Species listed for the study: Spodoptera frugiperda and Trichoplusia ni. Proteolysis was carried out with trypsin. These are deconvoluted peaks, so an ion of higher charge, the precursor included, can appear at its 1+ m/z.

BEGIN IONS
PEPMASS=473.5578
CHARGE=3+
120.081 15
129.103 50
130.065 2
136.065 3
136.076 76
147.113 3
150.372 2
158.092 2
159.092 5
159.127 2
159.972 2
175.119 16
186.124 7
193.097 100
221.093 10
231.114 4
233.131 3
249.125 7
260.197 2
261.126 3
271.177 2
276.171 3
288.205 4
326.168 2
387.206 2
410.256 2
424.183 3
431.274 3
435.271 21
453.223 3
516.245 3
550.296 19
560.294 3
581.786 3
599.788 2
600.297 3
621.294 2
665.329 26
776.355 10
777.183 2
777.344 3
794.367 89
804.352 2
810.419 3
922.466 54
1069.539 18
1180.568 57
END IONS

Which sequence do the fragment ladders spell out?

With m/z 473.5578 and charge 3+, the precursor has a neutral mass of 1417.652 Da.

The y ladder begins at 19.018 (water plus a proton) and is read from the C-terminus:
y1 175.119: +156.101 = R
y2 288.205: +113.086 = L/I
y3 435.271: +147.066 = F
y4 550.296: +115.025 = D
y5 665.329: +115.033 = D
y6 794.367: +129.038 = E
y7 922.466: +128.099 = K
y8 1069.539: +147.073 = F
Difference between MH+ and the last y ion: 349.12 = a gap, left open

Combined: <349.12>FKEDDFLR. These steps give only the mass of each gap. Read L as L or I.

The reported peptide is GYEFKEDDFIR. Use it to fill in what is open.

- GYE: calculated 349.127, observed 349.12
Whole peptide: calculated 1417.651 Da, measured 1417.652.

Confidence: 99%
Marked peaks: 120.08 F immonium, 136.08 Y immonium, 158.09 y1-NH3, 175.12 y1, 193.10 a2, 221.09 b2, 271.18 y2-NH3, 276.17 internal FK, 288.21 y2, 435.27 y3, 453.22 y7-NH3++, 550.30 y4, 599.79 y9++, 665.33 y5, 776.36 y6-H2O, 777.34 y6-NH3, 794.37 y6, 922.47 y7, 1069.54 y8, 1180.57 y9-H2O